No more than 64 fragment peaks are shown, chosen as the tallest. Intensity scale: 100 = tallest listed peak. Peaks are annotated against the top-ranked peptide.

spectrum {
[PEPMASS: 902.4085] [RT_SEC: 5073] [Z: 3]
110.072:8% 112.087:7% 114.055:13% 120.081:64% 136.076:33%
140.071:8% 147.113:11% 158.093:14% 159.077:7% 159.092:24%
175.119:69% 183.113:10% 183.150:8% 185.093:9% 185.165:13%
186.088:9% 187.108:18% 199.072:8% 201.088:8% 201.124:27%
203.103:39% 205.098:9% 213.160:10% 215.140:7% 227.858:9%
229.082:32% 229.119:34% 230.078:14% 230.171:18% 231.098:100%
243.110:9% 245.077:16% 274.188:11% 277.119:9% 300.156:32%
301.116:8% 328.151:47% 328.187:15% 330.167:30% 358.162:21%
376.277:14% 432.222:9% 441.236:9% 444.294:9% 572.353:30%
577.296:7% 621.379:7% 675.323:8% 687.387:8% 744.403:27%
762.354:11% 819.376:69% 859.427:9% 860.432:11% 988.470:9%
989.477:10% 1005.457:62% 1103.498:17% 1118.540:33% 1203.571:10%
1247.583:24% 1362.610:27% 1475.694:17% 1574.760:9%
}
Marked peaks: 175.119 -> y1 +R | 274.188 -> y2 +V | 444.294 -> y4 +GI | 572.353 -> y5 +Q | 687.387 -> y6 +D | 744.403 -> y7 +G | 859.427 -> y8 +D | 988.470 -> y9 +E | 1103.498 -> y10 +D | 114.055 -> b1 +[+42.0106]-A | 229.082 -> b2 +D | 328.151 -> b3 +V | 441.236 -> b4 +L | 158.093 -> y1-17 | 201.088 -> a2 | 300.156 -> a3 | 301.116 -> int DNA | 328.187 -> int DVL | 112.087 -> immonium R-17 | 120.081 -> immonium F | 989.477 -> y9 13C
Rank 1: [+42.0106]-ADVLDIDNAEEFEVDEDGDQGIVR (confidence 0.99)
Molecular formula: C113H173N29O48 | Theoretical neutral mass: 2704.1988 Da | Mass error: +1.8 ppm | Explained intensity: 35% | From protein: RNA-binding protein 8A (tsu, Q9V535) | Position in protein: 2-25 | Organism: Drosophila melanogaster | Observed mass: 2704.204 Da | Residues the ladder does not order: D5-V14, G21-I22

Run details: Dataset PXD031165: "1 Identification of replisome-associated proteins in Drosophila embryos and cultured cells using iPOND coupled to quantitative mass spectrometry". Species: Drosophila melanogaster. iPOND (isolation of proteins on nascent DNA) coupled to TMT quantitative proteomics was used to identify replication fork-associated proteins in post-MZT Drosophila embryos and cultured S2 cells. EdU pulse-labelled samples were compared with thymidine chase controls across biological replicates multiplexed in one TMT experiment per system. Digestion enzyme: trypsin. Frag. method: HCD.